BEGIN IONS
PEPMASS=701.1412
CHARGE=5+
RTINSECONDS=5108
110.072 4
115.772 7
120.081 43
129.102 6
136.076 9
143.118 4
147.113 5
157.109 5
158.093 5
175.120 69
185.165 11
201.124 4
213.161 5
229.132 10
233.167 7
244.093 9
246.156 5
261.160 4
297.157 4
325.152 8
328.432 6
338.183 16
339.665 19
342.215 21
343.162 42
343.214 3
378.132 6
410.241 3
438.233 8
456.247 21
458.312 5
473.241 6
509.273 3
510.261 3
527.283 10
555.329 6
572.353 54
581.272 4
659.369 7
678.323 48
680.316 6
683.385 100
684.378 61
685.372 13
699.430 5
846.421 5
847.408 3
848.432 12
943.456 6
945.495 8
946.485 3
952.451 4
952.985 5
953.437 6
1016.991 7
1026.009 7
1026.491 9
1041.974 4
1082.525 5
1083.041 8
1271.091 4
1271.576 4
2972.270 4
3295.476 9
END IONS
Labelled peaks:
175.120 y1
338.183 y2
581.272 y4
678.323 y5
339.665 y5^2
848.432 y7
213.161 b2
846.421 b7
945.495 b8
473.241 b8^2
952.451 b16^2
1026.009 b17^2
1082.525 b18^2
1271.091 b21^2
157.109 y1-H2O
158.093 y1-NH3
943.456 b16-H2O^2
1016.991 b17-H2O^2
185.165 a2
378.132 int FDD
110.072 imm(H)
120.081 imm(F)
136.076 imm(Y)
Rank 1: VLDFFSHVPESLHM[Oxidation]FTFLFDDIGIPQDYR (90%)
Modified residues: oxidation on M14 | Calculated mass: 3500.6751 Da | Explained intensity: 38% | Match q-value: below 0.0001

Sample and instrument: Digested with trypsin. Fragment ions were generated by HCD.